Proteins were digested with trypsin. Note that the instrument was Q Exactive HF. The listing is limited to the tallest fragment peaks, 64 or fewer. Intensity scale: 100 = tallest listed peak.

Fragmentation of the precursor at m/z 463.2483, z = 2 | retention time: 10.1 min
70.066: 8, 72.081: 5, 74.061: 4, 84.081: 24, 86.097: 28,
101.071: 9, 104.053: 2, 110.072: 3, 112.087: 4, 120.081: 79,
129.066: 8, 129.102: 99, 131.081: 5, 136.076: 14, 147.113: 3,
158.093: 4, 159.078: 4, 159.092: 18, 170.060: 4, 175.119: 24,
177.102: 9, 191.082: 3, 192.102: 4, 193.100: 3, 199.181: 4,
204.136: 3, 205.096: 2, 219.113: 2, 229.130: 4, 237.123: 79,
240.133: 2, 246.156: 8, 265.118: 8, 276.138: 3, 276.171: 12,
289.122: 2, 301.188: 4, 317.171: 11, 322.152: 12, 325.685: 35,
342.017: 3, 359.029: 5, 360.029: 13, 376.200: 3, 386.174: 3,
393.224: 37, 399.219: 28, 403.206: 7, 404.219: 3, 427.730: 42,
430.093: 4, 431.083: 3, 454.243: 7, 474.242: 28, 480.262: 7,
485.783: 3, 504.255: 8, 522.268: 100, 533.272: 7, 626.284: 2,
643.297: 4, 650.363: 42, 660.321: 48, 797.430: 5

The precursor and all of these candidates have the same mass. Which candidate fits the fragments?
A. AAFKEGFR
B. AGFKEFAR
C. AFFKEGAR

Candidate B: AGFKEFAR. b and y ions that find a matching peak: 2 for A, 12 for B and 4 for C.

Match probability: 0.99
Assignments: y4 (522.268); imm. F (120.081); y7(2+) (427.730); y5 (650.363); y3 (393.224); y5(2+) (325.685); y6(2+) (399.219); y1 (175.119); imm. K-NH3 (84.081); internal FK (276.171); y5-NH3(2+) (317.171); internal GF-CO (177.102); a2 (101.071); y2 (246.156); b2 (129.066); y4-H2O (504.255); b5 (533.272); precursor-H2O(2+) (454.243); y6 (797.430); imm. R-NH3 (112.087); y2-NH3 (229.130); y1-NH3 (158.093); b3 (276.138); y3-NH3 (376.200); internal GF (205.096); internal FA (219.113)